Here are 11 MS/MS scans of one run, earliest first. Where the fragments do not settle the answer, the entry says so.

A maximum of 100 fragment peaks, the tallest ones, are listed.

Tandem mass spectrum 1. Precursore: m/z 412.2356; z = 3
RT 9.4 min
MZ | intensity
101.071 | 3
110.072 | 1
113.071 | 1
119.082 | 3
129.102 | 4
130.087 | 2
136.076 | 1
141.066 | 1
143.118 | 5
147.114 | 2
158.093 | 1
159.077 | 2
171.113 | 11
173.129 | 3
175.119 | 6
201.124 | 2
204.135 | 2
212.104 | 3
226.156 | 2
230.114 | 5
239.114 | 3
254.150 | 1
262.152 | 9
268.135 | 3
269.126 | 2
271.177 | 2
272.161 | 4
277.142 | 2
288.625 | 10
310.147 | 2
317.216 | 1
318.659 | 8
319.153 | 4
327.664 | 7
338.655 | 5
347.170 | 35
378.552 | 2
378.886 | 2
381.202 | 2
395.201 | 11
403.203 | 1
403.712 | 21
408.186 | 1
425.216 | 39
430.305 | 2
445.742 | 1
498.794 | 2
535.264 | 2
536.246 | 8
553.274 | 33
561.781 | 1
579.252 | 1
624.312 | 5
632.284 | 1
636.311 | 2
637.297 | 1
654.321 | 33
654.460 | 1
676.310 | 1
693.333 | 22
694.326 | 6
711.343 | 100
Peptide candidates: not identified

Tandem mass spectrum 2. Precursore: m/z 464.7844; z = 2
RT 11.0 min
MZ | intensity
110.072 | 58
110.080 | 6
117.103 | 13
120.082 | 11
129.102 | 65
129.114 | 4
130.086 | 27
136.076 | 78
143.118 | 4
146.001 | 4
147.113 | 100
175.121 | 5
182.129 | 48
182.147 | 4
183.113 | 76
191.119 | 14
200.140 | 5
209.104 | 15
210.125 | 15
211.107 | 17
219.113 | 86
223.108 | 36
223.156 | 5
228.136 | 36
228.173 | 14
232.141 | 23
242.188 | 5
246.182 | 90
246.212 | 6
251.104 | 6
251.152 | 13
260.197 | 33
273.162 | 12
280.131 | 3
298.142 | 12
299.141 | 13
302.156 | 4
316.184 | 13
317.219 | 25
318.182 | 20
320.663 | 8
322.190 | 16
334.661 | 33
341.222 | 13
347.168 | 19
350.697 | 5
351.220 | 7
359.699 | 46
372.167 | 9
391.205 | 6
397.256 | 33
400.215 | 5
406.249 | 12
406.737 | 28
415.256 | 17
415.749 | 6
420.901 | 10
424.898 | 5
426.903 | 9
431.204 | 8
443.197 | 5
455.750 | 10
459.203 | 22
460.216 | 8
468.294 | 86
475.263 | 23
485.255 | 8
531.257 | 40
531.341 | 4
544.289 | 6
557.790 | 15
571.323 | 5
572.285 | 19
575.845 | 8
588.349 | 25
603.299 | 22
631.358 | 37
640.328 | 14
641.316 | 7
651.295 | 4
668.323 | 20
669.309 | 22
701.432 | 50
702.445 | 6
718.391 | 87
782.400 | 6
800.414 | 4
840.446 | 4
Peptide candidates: no confident match

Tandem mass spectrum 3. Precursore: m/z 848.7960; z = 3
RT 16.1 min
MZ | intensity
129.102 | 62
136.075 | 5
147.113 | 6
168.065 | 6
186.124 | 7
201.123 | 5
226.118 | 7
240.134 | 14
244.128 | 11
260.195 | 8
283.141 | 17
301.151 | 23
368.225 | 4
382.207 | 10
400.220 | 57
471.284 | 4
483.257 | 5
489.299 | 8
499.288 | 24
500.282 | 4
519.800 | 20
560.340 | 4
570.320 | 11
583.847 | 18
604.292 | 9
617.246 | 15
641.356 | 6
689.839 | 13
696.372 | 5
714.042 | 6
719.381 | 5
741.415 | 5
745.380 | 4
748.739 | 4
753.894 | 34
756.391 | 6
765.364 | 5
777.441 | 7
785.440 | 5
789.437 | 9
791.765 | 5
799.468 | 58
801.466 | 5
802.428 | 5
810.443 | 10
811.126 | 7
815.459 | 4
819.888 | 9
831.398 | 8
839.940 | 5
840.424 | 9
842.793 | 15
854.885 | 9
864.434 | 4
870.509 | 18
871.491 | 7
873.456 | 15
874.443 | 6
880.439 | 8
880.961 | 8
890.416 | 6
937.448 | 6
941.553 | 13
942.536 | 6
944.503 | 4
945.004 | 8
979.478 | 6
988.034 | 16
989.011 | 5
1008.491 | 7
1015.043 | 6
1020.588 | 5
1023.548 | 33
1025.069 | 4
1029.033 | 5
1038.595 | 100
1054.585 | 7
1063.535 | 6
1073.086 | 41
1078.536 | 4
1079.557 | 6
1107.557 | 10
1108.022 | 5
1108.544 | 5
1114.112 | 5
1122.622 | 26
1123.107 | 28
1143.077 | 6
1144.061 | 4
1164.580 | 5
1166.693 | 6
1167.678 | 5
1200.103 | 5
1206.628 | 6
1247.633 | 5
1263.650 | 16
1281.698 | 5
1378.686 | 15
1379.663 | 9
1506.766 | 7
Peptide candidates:
#1 NLNDLIEIIDKNLDYAVK[Acetyl]RDK | about even
#2 NLNDLIEIIDK[Acetyl]NLDYAVKRDK | less likely
The doubt is over which residue is modified.
Fragment ions (best match):
ion	m/z
y1-H2O	129.10
imm. Y	136.08
y1	147.11
y2-H2O	244.13
b11^2	641.36
y11^2	696.37
y6-NH3	741.42
y12-NH3^2	745.38
y12^2	753.89
y13^2	810.44
precursor-H2O^3	842.79
y16^2	988.03
b9-H2O	1020.59
b9	1038.60
y10	1263.65
b11	1281.70
b12-NH3	1378.69
y12	1506.77

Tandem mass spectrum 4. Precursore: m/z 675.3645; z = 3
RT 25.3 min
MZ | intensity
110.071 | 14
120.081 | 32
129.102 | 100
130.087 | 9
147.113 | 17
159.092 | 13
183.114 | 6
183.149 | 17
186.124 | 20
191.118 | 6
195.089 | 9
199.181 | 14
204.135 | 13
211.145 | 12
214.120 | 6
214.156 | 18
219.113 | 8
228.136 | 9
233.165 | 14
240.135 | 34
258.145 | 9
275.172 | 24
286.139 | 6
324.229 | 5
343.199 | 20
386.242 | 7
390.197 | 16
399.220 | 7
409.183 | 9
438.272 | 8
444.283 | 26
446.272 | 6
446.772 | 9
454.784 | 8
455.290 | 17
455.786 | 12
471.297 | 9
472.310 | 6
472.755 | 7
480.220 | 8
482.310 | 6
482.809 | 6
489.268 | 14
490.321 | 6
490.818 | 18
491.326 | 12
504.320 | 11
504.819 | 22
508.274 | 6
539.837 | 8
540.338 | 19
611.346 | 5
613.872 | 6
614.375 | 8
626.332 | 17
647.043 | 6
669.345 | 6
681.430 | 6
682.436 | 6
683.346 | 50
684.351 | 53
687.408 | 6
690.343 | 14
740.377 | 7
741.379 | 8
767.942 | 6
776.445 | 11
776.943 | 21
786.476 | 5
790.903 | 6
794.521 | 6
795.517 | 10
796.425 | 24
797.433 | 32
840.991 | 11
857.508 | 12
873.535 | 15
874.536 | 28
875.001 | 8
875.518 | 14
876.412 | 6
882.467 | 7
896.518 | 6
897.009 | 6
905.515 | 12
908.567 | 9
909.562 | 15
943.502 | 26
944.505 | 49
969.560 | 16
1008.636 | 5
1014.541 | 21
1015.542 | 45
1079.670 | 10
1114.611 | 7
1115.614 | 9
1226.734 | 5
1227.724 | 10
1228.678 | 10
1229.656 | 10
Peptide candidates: unidentified

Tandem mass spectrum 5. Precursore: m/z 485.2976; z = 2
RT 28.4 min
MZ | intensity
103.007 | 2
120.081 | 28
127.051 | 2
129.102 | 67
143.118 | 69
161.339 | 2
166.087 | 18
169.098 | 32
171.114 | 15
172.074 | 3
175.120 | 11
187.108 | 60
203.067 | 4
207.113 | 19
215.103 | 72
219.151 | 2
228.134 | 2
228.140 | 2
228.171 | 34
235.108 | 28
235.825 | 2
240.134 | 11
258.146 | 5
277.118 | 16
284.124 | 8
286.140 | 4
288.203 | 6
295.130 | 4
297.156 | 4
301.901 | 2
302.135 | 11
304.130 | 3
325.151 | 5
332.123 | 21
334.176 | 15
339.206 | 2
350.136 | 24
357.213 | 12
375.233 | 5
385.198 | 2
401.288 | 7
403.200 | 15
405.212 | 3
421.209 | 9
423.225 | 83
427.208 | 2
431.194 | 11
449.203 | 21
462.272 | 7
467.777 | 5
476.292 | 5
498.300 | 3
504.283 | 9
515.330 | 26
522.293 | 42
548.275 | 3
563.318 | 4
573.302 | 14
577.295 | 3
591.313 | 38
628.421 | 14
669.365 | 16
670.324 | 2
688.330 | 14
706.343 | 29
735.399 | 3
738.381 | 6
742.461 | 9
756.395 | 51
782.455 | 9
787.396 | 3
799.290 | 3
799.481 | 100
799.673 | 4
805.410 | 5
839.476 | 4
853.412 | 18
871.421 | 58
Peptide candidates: unidentified
Some peaks fit a peptide that may have been co-isolated: VDSFVKEF, 2+, precursor 485.75. Ions: y1 166.09, b2 215.10, y2 295.13, b3 302.14, y3 423.23, b4 449.20, y4 522.29, b5 548.28, y5 669.37, y6 756.40, b7 805.41, y7 871.42

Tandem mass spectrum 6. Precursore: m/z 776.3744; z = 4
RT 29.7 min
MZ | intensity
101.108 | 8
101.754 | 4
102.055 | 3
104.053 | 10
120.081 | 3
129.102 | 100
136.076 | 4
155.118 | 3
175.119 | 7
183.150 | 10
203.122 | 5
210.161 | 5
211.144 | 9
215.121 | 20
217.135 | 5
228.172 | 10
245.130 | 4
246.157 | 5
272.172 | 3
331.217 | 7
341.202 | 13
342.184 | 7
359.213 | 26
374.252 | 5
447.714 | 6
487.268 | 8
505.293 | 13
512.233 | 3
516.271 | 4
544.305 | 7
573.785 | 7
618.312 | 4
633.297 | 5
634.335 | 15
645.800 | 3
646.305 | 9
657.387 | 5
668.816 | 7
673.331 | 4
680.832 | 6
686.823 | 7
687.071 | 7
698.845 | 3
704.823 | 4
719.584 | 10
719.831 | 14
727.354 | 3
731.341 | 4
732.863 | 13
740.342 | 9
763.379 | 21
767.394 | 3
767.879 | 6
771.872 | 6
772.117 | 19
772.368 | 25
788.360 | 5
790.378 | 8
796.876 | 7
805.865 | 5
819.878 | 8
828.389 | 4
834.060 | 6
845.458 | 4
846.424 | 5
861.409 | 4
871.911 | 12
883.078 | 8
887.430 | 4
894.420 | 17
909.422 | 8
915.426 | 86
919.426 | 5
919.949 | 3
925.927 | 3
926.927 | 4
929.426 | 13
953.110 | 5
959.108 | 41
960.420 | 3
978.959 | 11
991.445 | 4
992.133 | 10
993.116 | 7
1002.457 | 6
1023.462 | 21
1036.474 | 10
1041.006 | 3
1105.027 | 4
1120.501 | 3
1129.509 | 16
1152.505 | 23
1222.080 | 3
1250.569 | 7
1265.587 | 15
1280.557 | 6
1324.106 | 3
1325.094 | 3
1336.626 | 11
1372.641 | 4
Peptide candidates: no reliable match

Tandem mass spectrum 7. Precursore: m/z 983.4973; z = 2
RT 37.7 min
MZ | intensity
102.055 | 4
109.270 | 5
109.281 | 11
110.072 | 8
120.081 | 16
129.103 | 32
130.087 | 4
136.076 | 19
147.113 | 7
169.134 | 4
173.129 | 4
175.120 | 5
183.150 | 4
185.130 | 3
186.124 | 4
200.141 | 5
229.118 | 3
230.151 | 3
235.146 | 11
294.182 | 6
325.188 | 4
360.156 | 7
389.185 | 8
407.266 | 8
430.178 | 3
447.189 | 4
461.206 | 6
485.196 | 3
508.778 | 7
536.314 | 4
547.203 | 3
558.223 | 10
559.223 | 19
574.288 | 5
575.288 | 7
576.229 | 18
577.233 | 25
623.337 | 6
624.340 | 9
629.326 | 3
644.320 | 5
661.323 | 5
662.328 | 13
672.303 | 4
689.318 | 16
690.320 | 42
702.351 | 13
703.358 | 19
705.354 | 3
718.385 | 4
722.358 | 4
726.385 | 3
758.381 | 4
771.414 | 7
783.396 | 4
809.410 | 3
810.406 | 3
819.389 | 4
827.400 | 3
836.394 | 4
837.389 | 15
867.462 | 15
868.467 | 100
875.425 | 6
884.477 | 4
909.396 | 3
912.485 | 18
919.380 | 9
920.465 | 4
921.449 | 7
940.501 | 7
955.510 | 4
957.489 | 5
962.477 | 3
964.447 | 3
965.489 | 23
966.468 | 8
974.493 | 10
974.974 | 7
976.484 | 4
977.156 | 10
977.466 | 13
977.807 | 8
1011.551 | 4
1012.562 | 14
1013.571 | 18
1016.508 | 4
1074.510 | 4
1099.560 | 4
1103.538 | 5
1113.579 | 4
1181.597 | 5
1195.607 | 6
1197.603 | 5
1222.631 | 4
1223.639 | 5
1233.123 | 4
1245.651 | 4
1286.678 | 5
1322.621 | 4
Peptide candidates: no reliable match

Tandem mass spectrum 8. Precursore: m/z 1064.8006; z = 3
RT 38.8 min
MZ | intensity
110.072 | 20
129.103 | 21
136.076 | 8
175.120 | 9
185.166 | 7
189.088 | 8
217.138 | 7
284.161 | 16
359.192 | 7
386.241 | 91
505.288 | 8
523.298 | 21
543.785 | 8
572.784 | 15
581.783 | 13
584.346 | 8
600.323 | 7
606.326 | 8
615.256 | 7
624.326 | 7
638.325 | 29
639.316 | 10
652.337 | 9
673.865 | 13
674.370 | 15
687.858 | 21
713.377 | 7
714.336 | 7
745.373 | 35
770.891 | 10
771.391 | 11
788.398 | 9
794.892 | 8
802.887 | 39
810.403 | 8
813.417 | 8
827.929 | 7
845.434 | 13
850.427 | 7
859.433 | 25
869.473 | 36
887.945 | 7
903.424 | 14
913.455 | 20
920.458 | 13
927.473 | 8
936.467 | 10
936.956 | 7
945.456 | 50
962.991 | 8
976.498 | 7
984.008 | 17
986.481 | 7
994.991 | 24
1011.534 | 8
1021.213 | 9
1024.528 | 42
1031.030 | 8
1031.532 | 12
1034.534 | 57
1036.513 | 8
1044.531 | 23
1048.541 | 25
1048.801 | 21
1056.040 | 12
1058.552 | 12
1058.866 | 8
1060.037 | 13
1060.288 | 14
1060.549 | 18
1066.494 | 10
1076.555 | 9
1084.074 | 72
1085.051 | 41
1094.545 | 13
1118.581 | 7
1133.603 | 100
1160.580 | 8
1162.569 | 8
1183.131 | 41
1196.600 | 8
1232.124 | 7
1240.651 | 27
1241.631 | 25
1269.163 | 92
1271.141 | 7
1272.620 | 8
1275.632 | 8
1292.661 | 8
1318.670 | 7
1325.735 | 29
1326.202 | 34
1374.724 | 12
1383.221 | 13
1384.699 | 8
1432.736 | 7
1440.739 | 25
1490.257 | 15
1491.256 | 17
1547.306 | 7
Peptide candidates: no confident match
Some peaks fit a peptide that may have been co-isolated: STLGPKGM[Oxidation]DKMLVDDLGDVVVTNDGVTILREMSVEHPAAK, 4+, precursor 1064.30. Ions: b2 189.09, b4 359.19, y4 386.24, y5 523.30, y6 652.34, b8 788.40, b9 903.42

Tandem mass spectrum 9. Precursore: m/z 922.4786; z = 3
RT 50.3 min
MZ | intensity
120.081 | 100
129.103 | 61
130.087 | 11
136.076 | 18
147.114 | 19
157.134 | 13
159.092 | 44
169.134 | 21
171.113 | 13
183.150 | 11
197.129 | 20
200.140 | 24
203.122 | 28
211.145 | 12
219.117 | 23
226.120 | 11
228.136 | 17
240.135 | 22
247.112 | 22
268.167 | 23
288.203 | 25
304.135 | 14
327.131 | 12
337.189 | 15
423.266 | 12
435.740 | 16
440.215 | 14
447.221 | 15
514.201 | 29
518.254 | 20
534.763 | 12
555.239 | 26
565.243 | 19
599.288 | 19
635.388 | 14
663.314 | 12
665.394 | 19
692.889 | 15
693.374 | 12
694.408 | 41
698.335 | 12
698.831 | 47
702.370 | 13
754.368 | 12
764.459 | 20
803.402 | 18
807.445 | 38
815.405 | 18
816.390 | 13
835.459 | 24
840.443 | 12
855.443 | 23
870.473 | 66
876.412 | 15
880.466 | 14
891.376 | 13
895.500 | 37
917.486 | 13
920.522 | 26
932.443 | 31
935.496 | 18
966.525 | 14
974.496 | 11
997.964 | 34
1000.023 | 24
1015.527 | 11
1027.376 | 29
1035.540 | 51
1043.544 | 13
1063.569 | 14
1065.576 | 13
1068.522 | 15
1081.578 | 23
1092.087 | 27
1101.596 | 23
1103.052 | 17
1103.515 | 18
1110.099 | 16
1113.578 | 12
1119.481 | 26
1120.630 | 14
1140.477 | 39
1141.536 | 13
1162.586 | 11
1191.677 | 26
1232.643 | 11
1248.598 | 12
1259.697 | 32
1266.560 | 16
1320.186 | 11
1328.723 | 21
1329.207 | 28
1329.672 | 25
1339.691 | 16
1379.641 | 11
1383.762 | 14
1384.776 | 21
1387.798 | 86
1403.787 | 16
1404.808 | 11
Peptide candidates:
#1 M[Oxidation]VGFNPDNINFIPVASLLGDNVFKK | highly likely
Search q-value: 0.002
Fragment ions:
ion	m/z
imm. F	120.08
y1-H2O	129.10
y1-NH3	130.09
y1	147.11
a2	219.12
b3-CH4SO	240.14
b2	247.11
internal PVA	268.17
b3	304.14
internal NPD	327.13
internal PDNI	440.22
b5	565.24
y5	635.39
y13^2	694.41
y7	807.45
b8	891.38
y8	920.52
y20-H2O^2	1092.09
y10	1120.63
y11	1191.68
y13	1387.80

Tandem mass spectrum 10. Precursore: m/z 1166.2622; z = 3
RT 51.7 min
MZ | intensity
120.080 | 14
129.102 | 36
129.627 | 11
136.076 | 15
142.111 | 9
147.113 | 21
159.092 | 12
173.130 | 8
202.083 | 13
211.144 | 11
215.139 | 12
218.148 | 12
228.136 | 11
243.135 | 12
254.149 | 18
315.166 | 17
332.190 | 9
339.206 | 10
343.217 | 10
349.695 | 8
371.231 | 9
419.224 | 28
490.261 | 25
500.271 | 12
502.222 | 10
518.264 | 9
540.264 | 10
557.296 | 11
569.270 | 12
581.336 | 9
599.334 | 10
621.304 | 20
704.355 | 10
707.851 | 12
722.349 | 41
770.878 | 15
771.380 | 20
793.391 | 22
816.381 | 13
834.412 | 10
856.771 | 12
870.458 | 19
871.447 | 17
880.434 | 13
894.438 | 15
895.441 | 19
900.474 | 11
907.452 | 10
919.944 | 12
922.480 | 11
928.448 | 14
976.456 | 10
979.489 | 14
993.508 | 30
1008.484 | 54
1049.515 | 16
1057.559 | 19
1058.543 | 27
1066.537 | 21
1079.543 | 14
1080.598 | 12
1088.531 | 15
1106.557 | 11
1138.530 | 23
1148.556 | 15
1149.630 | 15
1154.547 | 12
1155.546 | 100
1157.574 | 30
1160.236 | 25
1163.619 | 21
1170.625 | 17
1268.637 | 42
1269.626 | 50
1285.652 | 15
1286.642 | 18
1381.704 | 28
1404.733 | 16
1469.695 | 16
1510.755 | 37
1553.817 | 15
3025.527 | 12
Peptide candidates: no peptide assigned

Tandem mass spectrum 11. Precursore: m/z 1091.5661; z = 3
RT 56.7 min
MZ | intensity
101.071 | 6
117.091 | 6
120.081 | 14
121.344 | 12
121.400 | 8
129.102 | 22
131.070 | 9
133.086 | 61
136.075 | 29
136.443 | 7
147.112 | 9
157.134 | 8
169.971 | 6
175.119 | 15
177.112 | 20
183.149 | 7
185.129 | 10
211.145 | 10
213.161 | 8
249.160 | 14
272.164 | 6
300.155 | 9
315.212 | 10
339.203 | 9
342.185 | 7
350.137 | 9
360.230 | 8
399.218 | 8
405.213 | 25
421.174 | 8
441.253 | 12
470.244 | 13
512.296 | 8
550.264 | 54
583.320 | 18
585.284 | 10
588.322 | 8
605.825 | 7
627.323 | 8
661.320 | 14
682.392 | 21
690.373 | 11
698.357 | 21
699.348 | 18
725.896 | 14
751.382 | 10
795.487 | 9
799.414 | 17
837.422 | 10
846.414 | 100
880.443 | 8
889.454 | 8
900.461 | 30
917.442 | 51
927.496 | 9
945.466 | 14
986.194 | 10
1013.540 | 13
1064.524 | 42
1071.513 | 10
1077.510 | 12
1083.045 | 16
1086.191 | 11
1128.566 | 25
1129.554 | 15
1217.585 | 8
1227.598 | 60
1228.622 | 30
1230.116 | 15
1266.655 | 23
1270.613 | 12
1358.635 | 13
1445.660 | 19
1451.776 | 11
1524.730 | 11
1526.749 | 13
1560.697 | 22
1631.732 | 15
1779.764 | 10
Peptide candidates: unidentified

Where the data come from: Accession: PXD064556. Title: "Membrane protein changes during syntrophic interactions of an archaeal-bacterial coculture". The study's record names Nitratidesulfovibrio vulgaris str. Hildenborough and Methanococcus maripaludis S2. Experimental condition: treatment: monoculture; material: whole cells; medium: CCMA medium, anaerobic, 37 °C; time: stationary phase. The digestion used trypsin. The mass spectrometer used was Orbitrap Exploris 480, with HCD as the fragmentation method.